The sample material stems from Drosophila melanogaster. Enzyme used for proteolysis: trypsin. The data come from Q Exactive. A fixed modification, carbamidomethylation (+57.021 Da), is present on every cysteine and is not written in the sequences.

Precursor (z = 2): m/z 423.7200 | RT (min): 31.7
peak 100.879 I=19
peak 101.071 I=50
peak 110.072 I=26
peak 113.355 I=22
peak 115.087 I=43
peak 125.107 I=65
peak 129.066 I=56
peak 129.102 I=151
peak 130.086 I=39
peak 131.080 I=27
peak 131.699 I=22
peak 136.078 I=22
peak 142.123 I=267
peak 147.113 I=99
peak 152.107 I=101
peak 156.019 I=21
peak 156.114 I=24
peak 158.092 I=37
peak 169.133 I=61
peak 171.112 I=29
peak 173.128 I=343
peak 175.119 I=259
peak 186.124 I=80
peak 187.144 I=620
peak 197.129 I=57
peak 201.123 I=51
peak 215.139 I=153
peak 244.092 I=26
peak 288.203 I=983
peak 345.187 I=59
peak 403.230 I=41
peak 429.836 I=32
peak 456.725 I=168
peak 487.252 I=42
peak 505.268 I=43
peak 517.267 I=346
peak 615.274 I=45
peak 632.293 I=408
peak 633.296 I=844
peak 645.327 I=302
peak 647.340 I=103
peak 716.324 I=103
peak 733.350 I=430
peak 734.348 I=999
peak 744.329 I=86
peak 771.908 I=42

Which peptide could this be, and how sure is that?
LTDNDLR
Confidence: 99%

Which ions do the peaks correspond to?
158.09 y1-NH3 | 175.12 y1 | 187.14 a2 | 197.13 b2-H2O | 215.14 b2 | 288.20 y2 | 403.23 y3 | 517.27 y4 | 615.27 y5-NH3 | 632.29 y5 | 716.32 y6-NH3 | 733.35 y6

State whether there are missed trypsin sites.
There are none.

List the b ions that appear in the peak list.
b2.

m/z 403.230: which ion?
What appears at m/z 403.230 is y3, namely the last 3 residues (DLR), charge 1+.